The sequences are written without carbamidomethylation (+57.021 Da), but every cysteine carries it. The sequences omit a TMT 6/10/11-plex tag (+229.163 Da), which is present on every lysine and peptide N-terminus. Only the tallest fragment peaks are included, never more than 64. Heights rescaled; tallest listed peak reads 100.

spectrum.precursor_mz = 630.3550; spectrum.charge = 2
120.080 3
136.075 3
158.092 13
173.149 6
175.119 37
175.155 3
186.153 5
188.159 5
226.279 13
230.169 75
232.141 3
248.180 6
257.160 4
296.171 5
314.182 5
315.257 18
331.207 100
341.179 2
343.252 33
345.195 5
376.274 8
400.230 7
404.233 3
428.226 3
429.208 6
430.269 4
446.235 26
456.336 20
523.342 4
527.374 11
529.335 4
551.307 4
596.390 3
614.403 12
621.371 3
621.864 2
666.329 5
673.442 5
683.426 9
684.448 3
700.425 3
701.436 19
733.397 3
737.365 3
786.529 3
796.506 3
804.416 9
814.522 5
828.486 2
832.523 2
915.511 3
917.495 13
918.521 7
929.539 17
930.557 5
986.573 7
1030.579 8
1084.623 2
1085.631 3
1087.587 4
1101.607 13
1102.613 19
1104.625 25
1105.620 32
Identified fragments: y1 (376.27), y2 (523.34), y5 (828.49), y6 (915.51), b1 (345.20), b4 (666.33), b5 (737.37), a2 (404.23), a3 (551.31), immonium F (120.08), cleaved tag (230.17)
First choice: DSFSAFK
Est. probability: 0.90
Other possibilities: none in contention
Mods: only the fixed ones; Precursor mass error: -0.7 ppm; Backbone bonds with an ion: 5 of 6; Protein: Autophagy-related protein 2 homolog B (ATG2B, Q96BY7); Residues: 1001-1007; Neutral mass: 1258.695 Da; Order taken from the database: F3-S4

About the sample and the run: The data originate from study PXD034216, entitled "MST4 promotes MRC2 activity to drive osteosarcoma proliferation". Sample organism: Homo sapiens. The sample: strain: SaOS-2; material: osteosarcoma cells; tmt mix: MST4 overexpression and empty vector control, three replicates each. Peptides were produced with trypsin as the protease. Setup: Orbitrap Fusion, HCD.